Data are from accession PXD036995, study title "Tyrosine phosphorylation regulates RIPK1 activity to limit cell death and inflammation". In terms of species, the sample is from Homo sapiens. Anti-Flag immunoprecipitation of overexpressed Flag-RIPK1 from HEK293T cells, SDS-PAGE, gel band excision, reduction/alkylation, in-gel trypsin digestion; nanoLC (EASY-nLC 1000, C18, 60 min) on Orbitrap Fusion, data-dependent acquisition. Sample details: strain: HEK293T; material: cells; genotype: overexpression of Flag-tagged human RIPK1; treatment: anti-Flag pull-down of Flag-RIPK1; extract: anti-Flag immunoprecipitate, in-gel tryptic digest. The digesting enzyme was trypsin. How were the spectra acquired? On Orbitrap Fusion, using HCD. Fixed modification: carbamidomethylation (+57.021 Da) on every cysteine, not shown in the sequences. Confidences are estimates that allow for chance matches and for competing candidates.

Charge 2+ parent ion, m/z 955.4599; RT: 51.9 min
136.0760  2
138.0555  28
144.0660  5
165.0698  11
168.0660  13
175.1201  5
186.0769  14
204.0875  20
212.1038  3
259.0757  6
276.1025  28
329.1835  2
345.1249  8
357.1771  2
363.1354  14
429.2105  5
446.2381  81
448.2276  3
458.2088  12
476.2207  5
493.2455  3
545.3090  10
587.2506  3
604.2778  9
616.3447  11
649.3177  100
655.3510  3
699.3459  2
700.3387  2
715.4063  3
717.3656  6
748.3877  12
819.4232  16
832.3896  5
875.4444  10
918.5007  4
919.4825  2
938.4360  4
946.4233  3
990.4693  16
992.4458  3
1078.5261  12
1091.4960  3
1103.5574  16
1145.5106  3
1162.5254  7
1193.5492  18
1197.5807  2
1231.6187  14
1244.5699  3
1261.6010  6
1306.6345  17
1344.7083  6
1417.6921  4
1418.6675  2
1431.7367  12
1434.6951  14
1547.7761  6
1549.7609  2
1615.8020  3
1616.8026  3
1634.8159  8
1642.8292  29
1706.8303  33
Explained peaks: 446.24 [y_4] | 1706.83 [Y0] | 138.06 [HexNAc fragment oxonium] | 276.10 [b_2] | 204.09 [HexNAc oxonium] | 990.47 [y_9] | 1103.56 [y_10] | 186.08 [HexNAc-H2O oxonium] | 363.14 [b_3] | 1231.62 [y_11] | 168.07 [HexNAc-2H2O oxonium] | 458.21 [b_4-H2O] | 1431.74 [y_13] | 616.34 [y_6] | 545.31 [y_5] | 875.44 [y_8] | 604.28 [b_5] | 345.12 [b_3-H2O] | 1162.53 [b_10] | 1344.71 [y_12] | 717.37 [b_6] | 259.08 [b_2-NH3] | 1261.60 [b_11] | 175.12 [y_1] | 144.07 [HexNAc fragment oxonium] | 476.22 [b_4] | 832.39 [b_7] | 429.21 [y_4-NH3] | 212.10 [b_2-CH4SO] | 1091.50 [b_9] | 1145.51 [b_10-NH3] | 448.23 [a_4] | 1244.57 [b_11-NH3] | 587.25 [b_5-NH3] | 715.41 [y_7] | 329.18 [QSL internal] | 700.34 [b_6-NH3] | 357.18 [QLD internal] | 699.35 [b_6-H2O]
Shortlist:
1. M(+15.99)QSLQLDCVAVPSSR and O-linked sugar of composition HexNAc1 (+203.079 Da), position not fixed by the fragments (90%)
Observed mass: 1908.905 Da